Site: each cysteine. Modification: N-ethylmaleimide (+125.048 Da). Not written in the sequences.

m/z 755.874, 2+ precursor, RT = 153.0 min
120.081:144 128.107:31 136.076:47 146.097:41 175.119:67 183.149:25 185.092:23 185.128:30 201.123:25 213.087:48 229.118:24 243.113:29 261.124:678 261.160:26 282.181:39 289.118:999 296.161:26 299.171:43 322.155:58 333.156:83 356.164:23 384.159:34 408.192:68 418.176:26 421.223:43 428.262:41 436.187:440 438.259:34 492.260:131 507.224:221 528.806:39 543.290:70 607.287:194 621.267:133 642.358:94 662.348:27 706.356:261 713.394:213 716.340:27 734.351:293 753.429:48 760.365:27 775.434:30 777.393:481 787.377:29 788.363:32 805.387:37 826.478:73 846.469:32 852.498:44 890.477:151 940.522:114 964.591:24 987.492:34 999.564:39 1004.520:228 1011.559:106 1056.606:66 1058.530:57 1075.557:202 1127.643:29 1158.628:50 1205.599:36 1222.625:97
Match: [Delta:H(2)C(2)]-DFFANLAVDAVM[Oxidation]R
Confidence: 0.85
Not ruled out: anything else (prob. 0.15)
PTMs: an acetaldehyde adduct on the N-terminus and oxidation on M12; Share of listed intensity explained: 88%; Source protein: T-complex protein 1 subunit beta (CCT2, Q9W392)
Fragment assignments: 120.081: immonium F, 175.119: y1, 185.128: internal LA, 261.124: a2, 289.118: b2, 299.171: internal ANL, 322.155: y2, 333.156: internal FAN, 408.192: a3, 418.176: b3-H2O, 421.223: y3, 428.262: y4-CH4SO, 436.187: b3, 492.260: y4, 507.224: b4, 543.290: y5-CH4SO, 607.287: y5, 621.267: b5, 642.358: y6-CH4SO, 706.356: y6, 713.394: y7-CH4SO, 716.340: b6-H2O, 734.351: b6, 760.365: y7-NH3, 777.393: y7, 787.377: b7-H2O, 788.363: b7-NH3, 805.387: b7, 826.478: y8-CH4SO, 890.477: y8, 940.522: y9-CH4SO, 987.492: y9-NH3, 1004.520: y9, 1011.559: y10-CH4SO, 1058.530: y10-NH3, 1075.557: y10, 1158.628: y11-CH4SO, 1205.599: y11-NH3, 1222.625: y11

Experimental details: In terms of species, the sample is from Drosophila melanogaster. Recorded for this sample: strain: S2R+; material: cells; silac mix: Hakai knockdown (heavy) vs lacZ control knockdown (light), forward. Enzyme used for proteolysis: trypsin. Setup: Q Exactive Plus, HCD.